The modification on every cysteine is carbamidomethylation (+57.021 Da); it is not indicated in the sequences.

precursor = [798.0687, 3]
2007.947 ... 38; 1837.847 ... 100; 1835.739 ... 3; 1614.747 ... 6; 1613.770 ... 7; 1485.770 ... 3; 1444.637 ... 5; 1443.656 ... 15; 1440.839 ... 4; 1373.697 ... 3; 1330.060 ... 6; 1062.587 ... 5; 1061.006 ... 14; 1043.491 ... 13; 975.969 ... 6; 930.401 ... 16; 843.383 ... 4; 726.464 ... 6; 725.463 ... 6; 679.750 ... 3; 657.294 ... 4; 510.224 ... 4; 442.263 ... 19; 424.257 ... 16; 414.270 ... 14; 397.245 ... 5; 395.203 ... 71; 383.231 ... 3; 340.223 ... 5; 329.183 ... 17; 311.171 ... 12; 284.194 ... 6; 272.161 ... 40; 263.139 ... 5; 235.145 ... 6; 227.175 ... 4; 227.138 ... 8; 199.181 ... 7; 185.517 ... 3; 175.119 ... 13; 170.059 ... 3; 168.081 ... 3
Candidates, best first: none found
Measured neutral mass: 2391.184 Da

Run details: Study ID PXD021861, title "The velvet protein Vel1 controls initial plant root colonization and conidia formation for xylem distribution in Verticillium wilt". Taxon: Verticillium dahliae JR2. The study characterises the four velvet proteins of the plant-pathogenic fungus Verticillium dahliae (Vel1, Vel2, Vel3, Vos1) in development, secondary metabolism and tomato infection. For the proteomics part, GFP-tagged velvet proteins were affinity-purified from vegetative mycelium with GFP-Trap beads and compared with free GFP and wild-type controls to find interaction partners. Experimental condition: strain: JR2; material: mycelium; medium: potato dextrose medium; time: 72 h growth; extract: GFP-Trap affinity pull-down. For digestion, trypsin was used. Mass spectrometer used: Q Exactive HF. Fragments with a clear isotope pattern were recalculated as singly charged ions.